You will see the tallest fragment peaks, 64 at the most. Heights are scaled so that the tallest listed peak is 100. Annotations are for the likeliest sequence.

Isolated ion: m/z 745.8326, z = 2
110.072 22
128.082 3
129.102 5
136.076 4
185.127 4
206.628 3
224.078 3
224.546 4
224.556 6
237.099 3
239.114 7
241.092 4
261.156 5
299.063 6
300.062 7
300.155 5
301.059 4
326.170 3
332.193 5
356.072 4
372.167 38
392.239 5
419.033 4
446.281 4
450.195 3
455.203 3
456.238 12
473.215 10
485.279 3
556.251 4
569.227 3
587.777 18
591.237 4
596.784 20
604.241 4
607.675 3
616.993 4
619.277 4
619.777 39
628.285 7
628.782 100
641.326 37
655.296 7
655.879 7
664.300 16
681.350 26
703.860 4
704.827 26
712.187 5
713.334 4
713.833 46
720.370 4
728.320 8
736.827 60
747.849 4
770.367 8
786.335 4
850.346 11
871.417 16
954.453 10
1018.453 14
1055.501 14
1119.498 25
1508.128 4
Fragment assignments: 185.127 y_1 | 641.326 y_6 | 770.367 y_7 | 871.417 y_8 | 1018.453 y_9 | 1119.498 y_10 | 628.782 y_11++ | 664.300 y_12++ | 372.167 b_3 | 473.215 b_4 | 850.346 b_7 | 954.453 y_9-CH4SO | 1055.501 y_10-CH4SO | 596.784 y_11-CH4SO++ | 619.777 y_11-H2O++ | 655.296 y_12-H2O++ | 455.203 b_4-H2O | 556.251 b_5-CH4SO | 713.833 precursor-CH4SO++ | 736.827 precursor-H2O++ | 239.114 HT internal | 110.072 immonium H | 136.076 immonium Y
Match: YAHTM[+15.9949]TEPSTGNR[+10.0083] (0.99)
PTMs: oxidation on M5 and a heavy SILAC label on R13
Precursor mass error: +0.8 ppm
Intensity explained: 68%
Cleavages seen: 8 of 12
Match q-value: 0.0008
From protein: Actin-histidine N-methyltransferase (Setd3, Q9W3U1)
Protein positions: 257-269
Taxon: Drosophila melanogaster
Precursor neutral mass: 1489.651 Da

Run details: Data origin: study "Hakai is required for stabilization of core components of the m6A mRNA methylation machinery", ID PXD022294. The sample derives from Drosophila melanogaster. Conditions of this sample: strain: S2R+; material: cells; silac mix: Hakai knockdown (heavy) vs lacZ control knockdown (light), forward. Digestion of the proteins employed trypsin. The instrument in this experiment was Q Exactive Plus; ions were fragmented by HCD.